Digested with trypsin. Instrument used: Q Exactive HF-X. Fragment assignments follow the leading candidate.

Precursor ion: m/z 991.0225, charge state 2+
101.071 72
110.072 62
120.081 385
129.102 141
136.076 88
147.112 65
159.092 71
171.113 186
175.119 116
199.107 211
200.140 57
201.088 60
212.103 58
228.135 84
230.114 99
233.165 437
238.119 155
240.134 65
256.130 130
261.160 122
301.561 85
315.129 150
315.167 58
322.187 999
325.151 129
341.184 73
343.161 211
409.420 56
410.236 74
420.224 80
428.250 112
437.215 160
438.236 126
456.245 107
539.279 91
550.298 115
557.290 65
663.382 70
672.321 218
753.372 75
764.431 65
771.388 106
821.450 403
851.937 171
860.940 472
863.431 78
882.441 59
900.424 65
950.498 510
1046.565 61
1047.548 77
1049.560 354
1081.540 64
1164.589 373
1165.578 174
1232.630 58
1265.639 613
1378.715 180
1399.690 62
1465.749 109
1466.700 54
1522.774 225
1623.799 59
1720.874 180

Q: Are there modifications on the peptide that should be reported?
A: No modification to report.

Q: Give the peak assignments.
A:
120.081: imm. F
171.113: int. PT-CO
175.119: y1
199.107: int. PT
233.165: a2
238.119: int. PTG-H2O
256.130: int. PTG
261.160: b2
322.187: y2
343.161: int. PTGS
437.215: y3
456.245: int. PTGSL
550.298: y4
557.290: int. PTGSLT
663.382: y5
753.372: y14-NH3 2+
764.431: y6
821.450: y7
851.937: y16-H2O 2+
860.940: y16 2+
950.498: y8
1049.560: y9
1164.589: y10
1265.639: y11
1378.715: y12
1465.749: y13
1522.774: y14
1720.874: y16

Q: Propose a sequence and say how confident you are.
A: FIPTGSLTDVEGTILDFR
Confidence: confident